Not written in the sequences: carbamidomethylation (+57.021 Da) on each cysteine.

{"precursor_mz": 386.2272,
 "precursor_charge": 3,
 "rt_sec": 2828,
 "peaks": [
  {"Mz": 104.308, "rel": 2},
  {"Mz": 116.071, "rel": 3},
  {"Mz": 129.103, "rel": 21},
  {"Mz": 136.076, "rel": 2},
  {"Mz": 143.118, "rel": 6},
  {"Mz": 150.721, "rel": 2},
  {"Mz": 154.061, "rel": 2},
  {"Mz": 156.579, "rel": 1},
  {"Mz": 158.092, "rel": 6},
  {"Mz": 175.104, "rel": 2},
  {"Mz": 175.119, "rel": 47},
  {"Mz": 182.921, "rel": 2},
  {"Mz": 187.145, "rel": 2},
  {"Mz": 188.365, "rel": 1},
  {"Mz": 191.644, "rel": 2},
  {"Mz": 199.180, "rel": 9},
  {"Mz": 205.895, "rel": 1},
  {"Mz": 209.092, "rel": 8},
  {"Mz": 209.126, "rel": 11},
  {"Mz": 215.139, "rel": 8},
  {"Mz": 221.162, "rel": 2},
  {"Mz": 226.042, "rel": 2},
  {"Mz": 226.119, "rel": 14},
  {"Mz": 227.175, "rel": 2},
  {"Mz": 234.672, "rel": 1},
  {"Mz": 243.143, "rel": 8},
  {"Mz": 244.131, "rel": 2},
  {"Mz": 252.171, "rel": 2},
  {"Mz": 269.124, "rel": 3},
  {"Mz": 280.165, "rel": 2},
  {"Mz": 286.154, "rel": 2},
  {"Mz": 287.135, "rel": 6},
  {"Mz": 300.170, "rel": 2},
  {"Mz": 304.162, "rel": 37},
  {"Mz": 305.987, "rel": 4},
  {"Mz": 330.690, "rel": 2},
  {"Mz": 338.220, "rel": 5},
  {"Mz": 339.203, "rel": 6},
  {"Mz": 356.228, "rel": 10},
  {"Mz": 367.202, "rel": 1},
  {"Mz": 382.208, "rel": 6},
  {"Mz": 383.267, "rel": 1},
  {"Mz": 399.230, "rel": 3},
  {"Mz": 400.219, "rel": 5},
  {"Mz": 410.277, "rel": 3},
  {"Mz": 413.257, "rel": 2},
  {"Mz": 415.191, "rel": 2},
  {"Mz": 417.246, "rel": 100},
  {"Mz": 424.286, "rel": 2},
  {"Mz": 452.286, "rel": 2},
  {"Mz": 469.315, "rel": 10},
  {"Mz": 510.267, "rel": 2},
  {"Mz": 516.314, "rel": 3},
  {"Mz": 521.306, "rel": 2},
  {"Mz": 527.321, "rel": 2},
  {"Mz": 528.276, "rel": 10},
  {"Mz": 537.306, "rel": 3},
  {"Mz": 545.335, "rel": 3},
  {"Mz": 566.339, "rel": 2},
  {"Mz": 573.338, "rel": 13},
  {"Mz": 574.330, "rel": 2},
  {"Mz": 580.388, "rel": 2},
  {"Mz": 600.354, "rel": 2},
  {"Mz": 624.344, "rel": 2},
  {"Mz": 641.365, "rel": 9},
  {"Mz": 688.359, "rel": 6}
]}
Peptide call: NKLIDGVLER
Probability: 98%
Monoisotopic mass: 1155.6612 Da; Precursor mass error: -1.2 ppm; Bond coverage: 8 of 9; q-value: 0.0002; Protein match: Cysteine desulfurase IscS (iscS2, Q18BE4); Position in protein: 272-281
Matched peaks: 175.119 [y1 +R] | 304.162 [y2 +E] | 417.246 [y3 +L] | 209.126 [y3(2+)] | 516.314 [y4 +V] | 573.338 [y5 +G] | 688.359 [y6 +D] | 243.143 [b2 +NK] | 356.228 [b3 +L] | 469.315 [b4 +I] | 641.365 [b6 +DG] | 158.092 [y1-NH3] | 286.154 [y2-H2O] | 287.135 [y2-NH3] | 399.230 [y3-H2O] | 400.219 [y3-NH3] | 226.119 [b2-NH3] | 338.220 [b3-H2O] | 339.203 [b3-NH3] | 452.286 [b4-NH3] | 566.339 [b5-H2O] | 624.344 [b6-NH3] | 199.180 [LI-CO internal] | 227.175 [LI internal]

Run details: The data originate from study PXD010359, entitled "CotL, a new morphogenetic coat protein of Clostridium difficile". Taxon: Clostridioides difficile 630. Sample conditions: strain: 630; material: spores; extract: total spore proteins, urea 8 M. For digestion, trypsin was used. Acquired on Q Exactive HF with HCD.